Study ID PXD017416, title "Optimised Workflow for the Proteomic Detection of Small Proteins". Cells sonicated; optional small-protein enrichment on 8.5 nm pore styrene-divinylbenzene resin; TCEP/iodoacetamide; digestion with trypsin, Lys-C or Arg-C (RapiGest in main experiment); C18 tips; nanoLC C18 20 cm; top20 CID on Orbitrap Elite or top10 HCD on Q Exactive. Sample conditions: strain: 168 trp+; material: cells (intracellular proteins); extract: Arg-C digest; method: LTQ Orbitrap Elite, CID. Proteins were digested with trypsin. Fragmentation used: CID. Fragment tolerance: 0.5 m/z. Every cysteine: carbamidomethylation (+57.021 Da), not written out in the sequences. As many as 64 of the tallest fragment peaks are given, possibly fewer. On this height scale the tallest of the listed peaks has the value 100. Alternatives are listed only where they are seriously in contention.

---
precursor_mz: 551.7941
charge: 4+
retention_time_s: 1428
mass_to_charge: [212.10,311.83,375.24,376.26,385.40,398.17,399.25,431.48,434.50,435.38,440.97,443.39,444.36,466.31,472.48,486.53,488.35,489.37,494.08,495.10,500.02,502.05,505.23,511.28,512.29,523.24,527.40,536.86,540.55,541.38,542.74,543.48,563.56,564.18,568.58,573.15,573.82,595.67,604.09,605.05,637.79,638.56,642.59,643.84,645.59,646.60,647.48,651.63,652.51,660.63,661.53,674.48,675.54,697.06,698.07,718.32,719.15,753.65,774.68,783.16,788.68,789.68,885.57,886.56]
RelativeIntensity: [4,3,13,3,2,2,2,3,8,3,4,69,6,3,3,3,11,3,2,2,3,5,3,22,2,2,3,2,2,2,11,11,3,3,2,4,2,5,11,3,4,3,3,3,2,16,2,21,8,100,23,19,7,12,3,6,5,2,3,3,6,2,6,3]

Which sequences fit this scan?
- LREKIEDNPSHPNWIVTR (99%)

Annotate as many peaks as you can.
y(3)+: 375.24
y(3)+ isotope: 376.26
b(3)+: 399.25
y(4)+: 488.35
y(4)+ isotope: 489.37
b(13)+++: 511.28
b(4)+: 527.40
y(10)++: 604.09
b(11)-H2O++: 651.63
b(11)++: 660.63
y(5)+: 674.48
y(5)+ isotope: 675.54
y(7)+: 885.57
y(7)+ isotope: 886.56